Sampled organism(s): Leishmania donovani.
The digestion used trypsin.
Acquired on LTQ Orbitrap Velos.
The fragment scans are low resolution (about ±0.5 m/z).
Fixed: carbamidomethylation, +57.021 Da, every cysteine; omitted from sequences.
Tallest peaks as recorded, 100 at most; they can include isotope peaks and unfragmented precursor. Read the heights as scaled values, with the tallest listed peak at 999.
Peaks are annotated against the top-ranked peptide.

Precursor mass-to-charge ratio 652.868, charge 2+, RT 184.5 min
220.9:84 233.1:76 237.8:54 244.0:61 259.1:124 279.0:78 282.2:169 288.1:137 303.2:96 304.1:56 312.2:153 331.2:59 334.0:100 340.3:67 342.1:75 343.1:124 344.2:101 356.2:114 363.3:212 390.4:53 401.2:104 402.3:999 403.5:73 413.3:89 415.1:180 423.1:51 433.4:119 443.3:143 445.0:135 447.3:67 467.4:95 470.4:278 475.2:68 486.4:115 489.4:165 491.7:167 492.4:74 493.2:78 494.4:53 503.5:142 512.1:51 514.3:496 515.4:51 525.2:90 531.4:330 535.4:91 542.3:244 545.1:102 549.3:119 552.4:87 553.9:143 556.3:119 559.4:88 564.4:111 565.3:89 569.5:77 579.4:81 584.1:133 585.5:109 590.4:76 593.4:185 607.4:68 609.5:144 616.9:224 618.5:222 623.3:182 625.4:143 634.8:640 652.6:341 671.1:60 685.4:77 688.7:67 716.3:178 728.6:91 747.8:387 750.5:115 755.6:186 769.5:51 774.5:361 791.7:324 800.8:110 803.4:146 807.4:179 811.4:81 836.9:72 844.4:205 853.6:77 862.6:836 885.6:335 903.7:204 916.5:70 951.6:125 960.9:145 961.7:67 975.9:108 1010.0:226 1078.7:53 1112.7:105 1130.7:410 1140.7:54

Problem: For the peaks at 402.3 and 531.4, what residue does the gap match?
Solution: The gap amounts to 129.1; the matching residue is glutamate (E) at residue mass 129.0.

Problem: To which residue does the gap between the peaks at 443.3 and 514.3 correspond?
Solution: Between the peaks lies a gap of 71.0, matching alanine (A), for which the residue mass is 71.0.

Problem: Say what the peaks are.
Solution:
402.3 → y4
531.4 → y5
791.7 → y7
862.6 → y8
545.1 → y10^2
443.3 → b4
514.3 → b5
774.5 → b7
903.7 → b8
1130.7 → b11
312.2 → b3-H2O
885.6 → b8-H2O
1112.7 → b11-H2O
486.4 → a5
403.5 → y4+i
515.4 → b5+i

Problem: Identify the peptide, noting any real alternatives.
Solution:
1. DTLLAFLEGVAR, 99%

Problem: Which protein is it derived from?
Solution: DNA / pantothenate metabolism flavofamily protein (CGC20_26320, A0A504XLZ5), residues 327 to 338; the same sequence is also encoded elsewhere (other genes: 3).

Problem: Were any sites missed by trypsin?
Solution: None were missed.

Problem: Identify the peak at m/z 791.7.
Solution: That's y7 at m/z 791.7, in other words the last 7 residues (FLEGVAR), charge 1+.